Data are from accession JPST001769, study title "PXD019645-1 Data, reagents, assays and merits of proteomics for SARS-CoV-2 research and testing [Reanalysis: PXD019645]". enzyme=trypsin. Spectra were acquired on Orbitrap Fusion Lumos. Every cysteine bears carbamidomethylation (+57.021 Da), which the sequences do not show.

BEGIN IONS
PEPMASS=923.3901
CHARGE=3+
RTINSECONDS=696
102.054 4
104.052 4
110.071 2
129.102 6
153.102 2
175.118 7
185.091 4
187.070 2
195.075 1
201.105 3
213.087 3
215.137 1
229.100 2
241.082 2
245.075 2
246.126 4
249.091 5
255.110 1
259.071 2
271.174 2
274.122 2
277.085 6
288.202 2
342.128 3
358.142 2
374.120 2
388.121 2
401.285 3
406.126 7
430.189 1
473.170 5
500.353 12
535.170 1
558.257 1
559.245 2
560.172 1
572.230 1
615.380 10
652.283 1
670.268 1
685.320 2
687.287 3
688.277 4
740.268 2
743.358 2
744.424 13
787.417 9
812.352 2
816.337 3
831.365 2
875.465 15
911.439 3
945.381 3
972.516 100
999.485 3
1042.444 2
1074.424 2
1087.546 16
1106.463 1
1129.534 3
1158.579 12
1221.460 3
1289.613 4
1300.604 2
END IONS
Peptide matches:
#1 M(ox)EEEEGAKGEDEEMADPMEDVIIR [99%]
Calculated monoisotopic mass: 2767.1510 Da | Mass error: -0.9 ppm | Neutral mass: 2767.148 Da | Residues whose order the peaks leave open: M1-E2, E5-D11
Explained peaks:
- Imm-E, 102.054
- Imm-M, 104.052
- y1, 175.118
- EG internal, 187.070
- PM-CO internal, 201.105
- b2-CH4SO, 213.087
- PM internal, 229.100
- ED internal, 245.075
- a2, 249.091
- b2-H2O, 259.071
- y2-NH3, 271.174
- b2, 277.085
- y2, 288.202
- b3-CH4SO, 342.128
- PME internal, 358.142
- EDE internal, 374.120
- b3-H2O, 388.121
- y3, 401.285
- b3, 406.126
- KGED internal, 430.189
- DPME internal, 473.170
- y4, 500.353
- b4, 535.170
- y5, 615.380
- PMEDVI internal, 685.320
- b13^2+, 740.268
- y6, 744.424
- y22^3+, 831.365
- y7, 875.465
- y8, 972.516
- y9, 1087.546
- y10, 1158.579
- b11, 1221.460
- y11, 1289.613